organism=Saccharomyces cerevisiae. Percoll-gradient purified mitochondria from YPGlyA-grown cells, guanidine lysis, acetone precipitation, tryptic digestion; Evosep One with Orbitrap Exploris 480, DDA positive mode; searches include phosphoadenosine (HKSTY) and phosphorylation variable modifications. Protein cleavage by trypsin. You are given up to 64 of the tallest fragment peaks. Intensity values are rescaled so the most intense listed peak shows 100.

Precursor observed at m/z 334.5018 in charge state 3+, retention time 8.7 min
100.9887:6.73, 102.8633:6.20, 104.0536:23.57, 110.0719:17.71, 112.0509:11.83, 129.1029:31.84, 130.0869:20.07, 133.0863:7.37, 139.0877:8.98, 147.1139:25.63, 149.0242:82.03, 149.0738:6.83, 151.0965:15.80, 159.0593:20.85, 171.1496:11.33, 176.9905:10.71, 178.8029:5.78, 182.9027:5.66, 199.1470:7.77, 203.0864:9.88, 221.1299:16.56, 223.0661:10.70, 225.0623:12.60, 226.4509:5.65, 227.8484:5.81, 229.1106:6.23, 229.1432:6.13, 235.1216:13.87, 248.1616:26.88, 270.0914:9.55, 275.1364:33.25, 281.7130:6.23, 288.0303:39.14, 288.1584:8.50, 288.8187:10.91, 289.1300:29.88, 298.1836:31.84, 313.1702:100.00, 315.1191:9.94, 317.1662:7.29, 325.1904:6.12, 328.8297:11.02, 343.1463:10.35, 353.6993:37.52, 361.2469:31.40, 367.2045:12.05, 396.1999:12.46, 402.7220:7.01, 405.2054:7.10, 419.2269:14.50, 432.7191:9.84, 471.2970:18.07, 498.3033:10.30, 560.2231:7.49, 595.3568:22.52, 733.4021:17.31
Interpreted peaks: 313.1702 precursor-CH4SO^3, 353.6993 y6-NH3^2, 129.1029 y1-H2O, 298.1836 y5^2, 361.2469 y3, 248.1616 y2, 147.1139 y1, 104.0536 M immonium, 595.3568 y5, 130.0869 y1-NH3, 110.0719 H immonium, 328.8297 precursor-NH3^3, 343.1463 b3-CH4SO, 498.3033 y4
Candidate sequences:
1. M[+15.9949]MQPHLTK - moderate
2. MM[+15.9949]QPHLTK - very low
Taxon: Saccharomyces cerevisiae